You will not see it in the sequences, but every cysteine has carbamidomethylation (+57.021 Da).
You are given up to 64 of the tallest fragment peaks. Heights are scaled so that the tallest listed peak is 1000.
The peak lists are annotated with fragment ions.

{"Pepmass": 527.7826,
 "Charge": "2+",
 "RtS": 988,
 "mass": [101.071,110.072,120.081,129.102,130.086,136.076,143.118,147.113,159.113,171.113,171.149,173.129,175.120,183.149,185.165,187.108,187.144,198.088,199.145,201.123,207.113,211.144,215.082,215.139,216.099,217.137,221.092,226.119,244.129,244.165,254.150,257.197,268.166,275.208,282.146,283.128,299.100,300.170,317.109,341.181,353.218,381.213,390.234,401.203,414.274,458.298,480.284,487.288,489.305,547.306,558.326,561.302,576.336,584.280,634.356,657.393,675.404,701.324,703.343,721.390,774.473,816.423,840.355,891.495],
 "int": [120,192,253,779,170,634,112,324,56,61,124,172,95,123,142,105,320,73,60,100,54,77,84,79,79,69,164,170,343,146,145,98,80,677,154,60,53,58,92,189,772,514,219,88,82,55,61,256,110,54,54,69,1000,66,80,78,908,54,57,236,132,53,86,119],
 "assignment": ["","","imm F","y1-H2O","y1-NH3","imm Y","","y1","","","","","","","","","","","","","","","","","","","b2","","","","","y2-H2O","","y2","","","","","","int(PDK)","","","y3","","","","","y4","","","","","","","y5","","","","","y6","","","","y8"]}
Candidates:
  YGISFPDKK (very strong)
Mods: none
Molecular formula: C50H75N11O14
Theoretical neutral mass: 1053.5495 Da
Precursor mass error: +1.1 ppm
Intensity explained: 35%
From protein: Threonine--tRNA ligase, cytoplasmic (THS1, P04801)
Location: 305-313
Neutral mass: 1053.551 Da

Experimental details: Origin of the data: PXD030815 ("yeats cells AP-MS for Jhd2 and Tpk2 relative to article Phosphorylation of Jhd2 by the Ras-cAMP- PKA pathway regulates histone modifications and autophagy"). The sample derives from Saccharomyces cerevisiae. Experimental condition: material: affinity-purified protein complexes from cell lysate; medium: YPD rich medium; time: grown to OD600 1.0; extract: anti-FLAG or IgG bead affinity purification, on-bead trypsin digest. Protease used: trypsin. Precursors were fragmented using HCD; instrument: Q Exactive HF.